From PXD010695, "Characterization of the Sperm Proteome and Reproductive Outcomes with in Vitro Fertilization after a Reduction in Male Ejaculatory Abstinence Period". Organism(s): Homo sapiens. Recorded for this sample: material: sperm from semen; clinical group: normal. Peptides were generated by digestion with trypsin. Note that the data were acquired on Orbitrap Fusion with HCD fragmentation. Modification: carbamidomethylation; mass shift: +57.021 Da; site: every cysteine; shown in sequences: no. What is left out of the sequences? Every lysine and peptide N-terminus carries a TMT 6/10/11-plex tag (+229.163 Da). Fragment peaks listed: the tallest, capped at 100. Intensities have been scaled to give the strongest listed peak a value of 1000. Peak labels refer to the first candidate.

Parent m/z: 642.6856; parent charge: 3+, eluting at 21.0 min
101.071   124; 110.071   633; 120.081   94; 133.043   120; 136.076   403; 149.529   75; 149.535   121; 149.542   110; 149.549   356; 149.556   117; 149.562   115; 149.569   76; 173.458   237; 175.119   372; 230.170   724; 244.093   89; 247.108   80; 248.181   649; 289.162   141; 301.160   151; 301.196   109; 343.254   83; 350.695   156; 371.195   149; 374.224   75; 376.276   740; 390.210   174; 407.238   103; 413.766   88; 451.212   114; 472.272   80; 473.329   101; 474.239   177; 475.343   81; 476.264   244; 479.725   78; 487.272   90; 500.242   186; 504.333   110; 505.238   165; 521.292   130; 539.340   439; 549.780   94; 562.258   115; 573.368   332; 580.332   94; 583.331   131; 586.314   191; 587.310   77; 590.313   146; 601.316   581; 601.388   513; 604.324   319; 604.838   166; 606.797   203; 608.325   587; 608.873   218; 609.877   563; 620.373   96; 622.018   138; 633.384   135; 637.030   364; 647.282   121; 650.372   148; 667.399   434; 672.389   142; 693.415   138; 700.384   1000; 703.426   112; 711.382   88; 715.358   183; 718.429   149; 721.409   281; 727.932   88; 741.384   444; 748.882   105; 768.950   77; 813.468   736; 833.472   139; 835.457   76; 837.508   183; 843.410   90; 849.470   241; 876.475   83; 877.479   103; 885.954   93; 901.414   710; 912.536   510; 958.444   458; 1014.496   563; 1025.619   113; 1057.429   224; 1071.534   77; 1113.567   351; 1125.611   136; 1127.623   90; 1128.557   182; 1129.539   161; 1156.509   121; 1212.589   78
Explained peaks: [(175.119, "y1"), (476.264, "y4"), (604.324, "y5"), (741.384, "y6"), (371.195, "y6 2+"), (901.414, "y7"), (451.212, "y7 2+"), (1014.496, "y8"), (1113.567, "y9"), (487.272, "b2"), (601.316, "b3"), (700.384, "b4"), (813.468, "b5"), (912.536, "b6"), (1025.619, "b7"), (672.389, "a4"), (101.071, "Imm-Q"), (110.071, "Imm-H"), (133.043, "Imm-C(cam)"), (230.170, "intact tag")]
Leading candidate: QENVLVICHQAVMR (confidence 90%)
Modifications: only the fixed ones
Error: +8.9 ppm
Matched intensity: 36%
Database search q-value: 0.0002
Precursor neutral mass: 1925.035 Da
Residues whose order the peaks leave open: Q1-E2, A11-M13
Likely also present: GSFSIQYTYHVDANDHDQSR, charge 4, m/z 643.05; its peaks: b2 374.224, y3 390.210, y4 505.238, b3 521.292, b4 608.325, b5 721.409, b6 849.470, y9 1057.429